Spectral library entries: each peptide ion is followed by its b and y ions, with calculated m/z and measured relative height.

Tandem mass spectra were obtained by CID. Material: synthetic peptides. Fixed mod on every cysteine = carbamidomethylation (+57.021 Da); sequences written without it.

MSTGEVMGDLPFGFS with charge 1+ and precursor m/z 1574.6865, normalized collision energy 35
554.261 23 y5
605.260 3 b6
667.345 24 y6
736.300 3 b7
782.372 2 y7
793.322 3 b8
839.393 12 y8
908.349 12 b9
970.434 28 y9
1021.433 83 b10
1069.502 9 y10
1118.486 3 b11
1255.566 4 y12
1265.554 29 b12
1322.576 18 b13
1356.614 14 y13
1443.646 1 y14
1469.644 100 b14

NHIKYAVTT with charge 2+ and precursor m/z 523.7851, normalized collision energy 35
221.113 32 y2
252.109 48 b2
320.182 3 y3
364.198 3 b6 2+
365.193 40 b3
391.219 5 y4
398.234 3 y7 2+
413.732 26 b7 2+
464.256 100 b8 2+
466.764 34 y8 2+
493.288 11 b4
554.282 3 y5
656.352 5 b5
682.377 40 y6
727.389 15 b6
795.461 63 y7
826.457 87 b7
927.505 15 b8

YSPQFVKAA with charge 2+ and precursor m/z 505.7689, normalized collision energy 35
161.092 1 y2
251.103 6 b2
289.187 4 y3
380.721 100 y7 2+
388.255 2 y4
424.237 3 y8 2+
425.727 1 b7 2+
461.245 7 b8 2+
476.214 2 b4
535.324 5 y5
623.282 2 b5
663.382 1 y6
722.351 7 b6
760.435 20 y7
850.446 2 b7

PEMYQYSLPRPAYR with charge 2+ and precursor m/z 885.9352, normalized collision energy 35
338.182 3 y2
358.143 6 b3
409.219 2 y3
506.272 20 y4
521.206 3 b4
561.806 2 y9 2+
625.836 2 y10 2+
649.265 4 b5
681.829 2 b11 2+
707.367 7 y11 2+
717.348 2 b12 2+
759.426 10 y6
772.888 100 y12 2+
798.879 1 b13 2+
812.328 8 b6
837.409 6 y13 2+
872.510 4 y7
899.360 7 b7
959.542 4 y8
1012.444 2 b8
1122.605 4 y9
1250.664 2 y10
1265.598 17 b10
1433.688 1 b12
1596.752 12 b13

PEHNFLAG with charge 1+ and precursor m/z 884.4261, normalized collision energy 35
364.162 3 b3
478.204 6 b4
625.273 27 b5
658.331 18 y6
738.357 90 b6
787.373 2 y7
809.394 100 b7

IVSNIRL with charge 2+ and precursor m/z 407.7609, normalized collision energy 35
213.160 31 b2
288.203 2 y2
300.192 2 b3
342.214 6 b6 2+
351.219 1 y6 2+
401.287 5 y3
515.330 3 y4
602.362 100 y5
683.420 2 b6
701.430 4 y6